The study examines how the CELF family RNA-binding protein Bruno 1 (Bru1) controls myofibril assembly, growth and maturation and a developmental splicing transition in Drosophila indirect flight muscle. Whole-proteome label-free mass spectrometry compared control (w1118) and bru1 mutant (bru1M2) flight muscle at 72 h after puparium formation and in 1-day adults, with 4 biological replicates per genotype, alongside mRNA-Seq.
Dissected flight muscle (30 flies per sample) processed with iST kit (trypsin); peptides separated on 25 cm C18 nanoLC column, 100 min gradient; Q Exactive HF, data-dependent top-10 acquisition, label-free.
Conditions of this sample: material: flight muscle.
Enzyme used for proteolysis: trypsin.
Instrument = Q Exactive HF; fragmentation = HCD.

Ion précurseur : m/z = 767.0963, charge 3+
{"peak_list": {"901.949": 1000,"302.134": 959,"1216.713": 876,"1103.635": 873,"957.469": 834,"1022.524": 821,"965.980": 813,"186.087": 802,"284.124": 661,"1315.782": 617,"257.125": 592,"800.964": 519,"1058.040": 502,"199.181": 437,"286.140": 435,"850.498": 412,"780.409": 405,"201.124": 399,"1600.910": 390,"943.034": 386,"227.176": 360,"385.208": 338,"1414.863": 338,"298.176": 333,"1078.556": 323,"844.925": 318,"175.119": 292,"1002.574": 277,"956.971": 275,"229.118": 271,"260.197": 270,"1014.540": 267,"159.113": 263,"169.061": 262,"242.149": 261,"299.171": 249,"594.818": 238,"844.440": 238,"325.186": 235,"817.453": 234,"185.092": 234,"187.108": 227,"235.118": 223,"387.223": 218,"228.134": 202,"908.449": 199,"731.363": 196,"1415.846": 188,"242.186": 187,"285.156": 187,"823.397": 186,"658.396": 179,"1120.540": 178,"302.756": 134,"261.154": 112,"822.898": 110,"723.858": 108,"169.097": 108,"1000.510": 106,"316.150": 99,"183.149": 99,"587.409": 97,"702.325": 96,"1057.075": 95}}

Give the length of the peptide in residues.
It has 21 residues.

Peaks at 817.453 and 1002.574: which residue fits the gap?
The spacing of 185.121 matches lysine (K) with carbamidomethylation, whose residue mass is 185.116.

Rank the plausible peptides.
VSDLGQVGEVVITK(+57.02)DDTLLLK
Probability correct: 0.90
Runners-up: none close

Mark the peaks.
159.113 a2
169.097 b2-H2O
187.108 b2
242.186 y2-H2O
260.197 y2
284.124 b3-H2O
285.156 GQV internal
286.140 DLG internal
299.171 LGQ internal
302.134 b3
316.150 SDL internal
385.208 VGEV internal
587.409 y5
658.396 y11 2+
800.964 y14 2+
817.453 y7
850.498 y15 2+
943.034 y17 2+
1002.574 y8
1057.075 y19 2+
1103.635 y9
1216.713 y10
1315.782 y11
1414.863 y12
1600.910 y14